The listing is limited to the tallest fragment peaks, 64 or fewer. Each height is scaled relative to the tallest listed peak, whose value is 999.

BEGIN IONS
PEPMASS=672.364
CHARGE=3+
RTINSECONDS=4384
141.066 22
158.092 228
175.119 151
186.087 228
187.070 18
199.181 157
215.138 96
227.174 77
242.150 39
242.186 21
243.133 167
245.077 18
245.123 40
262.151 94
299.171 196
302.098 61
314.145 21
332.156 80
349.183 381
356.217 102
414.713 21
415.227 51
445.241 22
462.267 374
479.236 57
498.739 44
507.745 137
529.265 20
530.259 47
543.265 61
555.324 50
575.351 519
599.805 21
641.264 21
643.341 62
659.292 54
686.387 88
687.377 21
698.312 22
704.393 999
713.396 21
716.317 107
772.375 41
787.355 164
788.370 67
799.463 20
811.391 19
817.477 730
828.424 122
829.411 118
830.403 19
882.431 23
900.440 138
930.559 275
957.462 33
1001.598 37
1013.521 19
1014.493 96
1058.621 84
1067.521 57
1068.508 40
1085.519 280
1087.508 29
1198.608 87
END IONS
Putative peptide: NAIKGAGTDEGALIEILSSR
Match confidence: secure
Theoretical neutral mass: 2014.0695 Da
Intensity explained: 86%
Source protein: Annexin (DPMN_055249, A0A9D4HQH4)
Location: 98-117
Organism: Dreissena polymorpha
Peak assignments:
175.119 → y1+
262.151 → y2+
349.183 → y3+
462.267 → y4+
575.351 → y5+
704.393 → y6+
817.477 → y7+
930.559 → y8+
1001.598 → y9+
1058.621 → y10+
186.087 → b2+
299.171 → b3+
555.324 → b6+
713.396 → b8+
828.424 → b9+
414.713 → b9++
957.462 → b10+
479.236 → b10++
1014.493 → b11+
507.745 → b11++
1085.519 → b12+
543.265 → b12++
1198.608 → b13+
599.805 → b13++
245.123 → y2-NH3+
332.156 → y3-NH3+
445.241 → y4-NH3+
686.387 → y6-H2O+
799.463 → y7-H2O+
643.341 → y12-NH3++
811.391 → b9-NH3+
498.739 → b11-H2O++
1067.521 → b12-H2O+
158.092 → a2+
187.070 → int EG
199.181 → int LI-CO
215.138 → int IE-CO
227.174 → int LI
242.150 → int GAL
242.186 → int IK
243.133 → int IE
245.077 → int DE
302.098 → int DEG
356.217 → int LIE

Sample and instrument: Organism: Dreissena polymorpha. Protease: trypsin. Instrument: Q Exactive HF.